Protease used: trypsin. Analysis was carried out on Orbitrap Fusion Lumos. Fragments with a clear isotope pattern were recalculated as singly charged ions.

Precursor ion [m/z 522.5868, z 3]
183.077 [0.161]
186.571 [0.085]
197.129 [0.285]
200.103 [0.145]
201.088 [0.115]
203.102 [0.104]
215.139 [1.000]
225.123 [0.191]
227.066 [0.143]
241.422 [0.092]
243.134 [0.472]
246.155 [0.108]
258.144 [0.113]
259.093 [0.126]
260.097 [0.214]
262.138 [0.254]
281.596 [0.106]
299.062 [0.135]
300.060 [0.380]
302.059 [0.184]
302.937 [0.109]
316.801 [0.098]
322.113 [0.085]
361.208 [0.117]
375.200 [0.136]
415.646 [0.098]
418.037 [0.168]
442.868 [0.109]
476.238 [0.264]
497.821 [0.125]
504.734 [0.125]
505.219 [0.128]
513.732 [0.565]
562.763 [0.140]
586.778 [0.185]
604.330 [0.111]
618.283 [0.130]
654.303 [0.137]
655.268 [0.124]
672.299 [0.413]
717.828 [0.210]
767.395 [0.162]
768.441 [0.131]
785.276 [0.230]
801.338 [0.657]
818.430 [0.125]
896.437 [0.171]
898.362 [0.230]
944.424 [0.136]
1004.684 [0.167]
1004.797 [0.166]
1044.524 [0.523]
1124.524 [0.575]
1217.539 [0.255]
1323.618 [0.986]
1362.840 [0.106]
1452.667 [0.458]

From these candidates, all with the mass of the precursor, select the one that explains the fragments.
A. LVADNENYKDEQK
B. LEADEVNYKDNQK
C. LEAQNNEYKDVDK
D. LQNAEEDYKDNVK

Option C. How many b and y ions does each candidate match? 1 for A, 3 for B, 11 for C and 1 for D.

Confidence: near certain
Matched peaks: 183.077 int(EA-H2O); 200.103 int(AQ); 201.088 int(EA); 215.139 a2; 225.123 b2-H2O; 243.134 b2; 262.138 y2; 361.208 y3; 476.238 y4; 562.763 y9(2+); 604.330 y5; 618.283 y10-NH3(2+); 717.828 y12-H2O(2+); 767.395 y6; 896.437 y7; 1124.524 y9; 1323.618 y11; 1452.667 y12